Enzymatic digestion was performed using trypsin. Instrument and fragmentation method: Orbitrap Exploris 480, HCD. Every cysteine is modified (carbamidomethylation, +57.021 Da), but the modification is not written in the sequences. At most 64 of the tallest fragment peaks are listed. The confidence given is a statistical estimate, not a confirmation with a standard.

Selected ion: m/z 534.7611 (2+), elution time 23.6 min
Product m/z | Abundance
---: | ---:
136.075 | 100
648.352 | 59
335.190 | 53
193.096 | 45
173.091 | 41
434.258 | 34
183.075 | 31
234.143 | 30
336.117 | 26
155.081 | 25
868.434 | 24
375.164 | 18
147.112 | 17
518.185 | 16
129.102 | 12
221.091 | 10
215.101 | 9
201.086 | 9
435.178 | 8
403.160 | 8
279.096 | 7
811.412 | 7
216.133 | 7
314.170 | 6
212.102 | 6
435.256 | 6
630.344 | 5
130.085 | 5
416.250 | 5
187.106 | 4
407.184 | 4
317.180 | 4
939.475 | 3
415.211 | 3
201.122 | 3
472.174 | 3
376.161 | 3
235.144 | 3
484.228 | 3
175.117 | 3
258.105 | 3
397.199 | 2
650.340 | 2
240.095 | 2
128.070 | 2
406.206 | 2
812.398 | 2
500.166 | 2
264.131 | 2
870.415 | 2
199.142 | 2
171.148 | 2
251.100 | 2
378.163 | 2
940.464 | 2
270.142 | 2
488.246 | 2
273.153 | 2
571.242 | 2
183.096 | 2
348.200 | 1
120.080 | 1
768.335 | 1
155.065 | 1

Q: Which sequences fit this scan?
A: EAGYDVVTSK
P(correct): 0.99

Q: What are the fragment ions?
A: 129.10 = y1-H2O | 130.09 = y1-NH3 | 136.08 = immonium Y | 147.11 = y1 | 171.15 = int VV-CO | 173.09 = a2 | 183.08 = b2-H2O | 187.11 = int DV-CO | 193.10 = int GY-CO | 199.14 = int VV | 201.09 = b2 | 201.12 = int VT | 215.10 = int DV | 216.13 = y2-H2O | 221.09 = int GY | 234.14 = y2 | 240.10 = b3-H2O | 251.10 = int YD-CO | 258.11 = b3 | 279.10 = int YD | 314.17 = int DVV | 317.18 = y3-H2O | 335.19 = y3 | 336.12 = int GYD | 378.16 = int YDV | 403.16 = b4-H2O | 406.21 = y7++ | 416.25 = y4-H2O | 434.26 = y4 | 518.19 = b5-H2O | 630.34 = y6-H2O | 648.35 = y6 | 811.41 = y7 | 868.43 = y8 | 939.48 = y9

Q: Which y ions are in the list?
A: y1, y2, y3, y4, y6, y7, y8 and y9.

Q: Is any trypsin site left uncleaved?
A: It has none.

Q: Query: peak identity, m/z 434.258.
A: m/z: 434.258 | Ion: y4 | Description: the last 4 residues (VTSK), charge 1+

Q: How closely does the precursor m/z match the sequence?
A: A theoretical m/z of 534.7640 puts the error at -5.5 ppm.